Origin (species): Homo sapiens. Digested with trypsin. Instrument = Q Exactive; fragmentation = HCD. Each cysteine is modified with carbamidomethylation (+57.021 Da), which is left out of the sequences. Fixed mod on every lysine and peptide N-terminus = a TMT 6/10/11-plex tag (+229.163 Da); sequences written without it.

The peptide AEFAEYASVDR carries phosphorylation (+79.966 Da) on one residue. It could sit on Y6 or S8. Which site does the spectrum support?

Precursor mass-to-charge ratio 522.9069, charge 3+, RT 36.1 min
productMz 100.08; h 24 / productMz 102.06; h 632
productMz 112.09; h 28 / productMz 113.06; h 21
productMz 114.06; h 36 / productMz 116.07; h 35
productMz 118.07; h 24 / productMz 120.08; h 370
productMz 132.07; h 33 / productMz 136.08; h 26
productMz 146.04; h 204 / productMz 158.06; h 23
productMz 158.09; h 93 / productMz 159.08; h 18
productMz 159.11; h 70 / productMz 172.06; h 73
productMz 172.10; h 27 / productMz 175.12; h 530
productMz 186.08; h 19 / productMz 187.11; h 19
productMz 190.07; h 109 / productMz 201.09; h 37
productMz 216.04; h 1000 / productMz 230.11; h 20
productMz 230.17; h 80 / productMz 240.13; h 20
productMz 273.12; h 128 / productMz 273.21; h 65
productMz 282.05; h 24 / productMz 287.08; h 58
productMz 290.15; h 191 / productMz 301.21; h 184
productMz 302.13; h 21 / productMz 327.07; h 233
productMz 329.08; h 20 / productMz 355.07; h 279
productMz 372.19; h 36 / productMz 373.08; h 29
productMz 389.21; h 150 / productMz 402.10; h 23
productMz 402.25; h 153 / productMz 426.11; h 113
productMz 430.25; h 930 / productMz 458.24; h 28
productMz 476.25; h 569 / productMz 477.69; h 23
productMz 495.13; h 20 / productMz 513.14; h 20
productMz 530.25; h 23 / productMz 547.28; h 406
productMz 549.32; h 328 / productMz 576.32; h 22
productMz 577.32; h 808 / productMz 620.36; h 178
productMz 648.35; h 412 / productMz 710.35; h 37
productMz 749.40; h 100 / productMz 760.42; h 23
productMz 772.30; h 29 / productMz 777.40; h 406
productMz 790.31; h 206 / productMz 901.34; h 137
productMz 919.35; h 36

The site is Y6, that is, AEFAEY(ph)ASVDR. The assignment to Y6 agrees with y4 at 476.25 and y5 at 547.28, while the assignment to S8 does not.

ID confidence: 0.99
Matched peaks:
102.06 imm E
112.09 imm R-NH3
120.08 imm F
136.08 imm Y
158.09 y1-NH3
159.08 internal AS
159.11 internal SV-CO
175.12 y1
187.11 internal SV
201.09 internal AE
216.04 imm Y(ph)
230.11 y4-NH3^2
230.17 whole tag
273.12 y2-NH3
273.21 a1
290.15 y2
301.21 b1
302.13 internal SVD
355.07 internal EY(ph)-H2O
372.19 y3-NH3
373.08 internal EY(ph)
389.21 y3
402.10 internal Y(ph)AS
402.25 a2
430.25 b2
458.24 y4-H2O
476.25 y4
530.25 y5-NH3
547.28 y5
549.32 a3
577.32 b3
620.36 a4
648.35 b4
749.40 a5
772.30 y6-H2O
777.40 b5
790.31 y6
901.34 y7-H2O
919.35 y7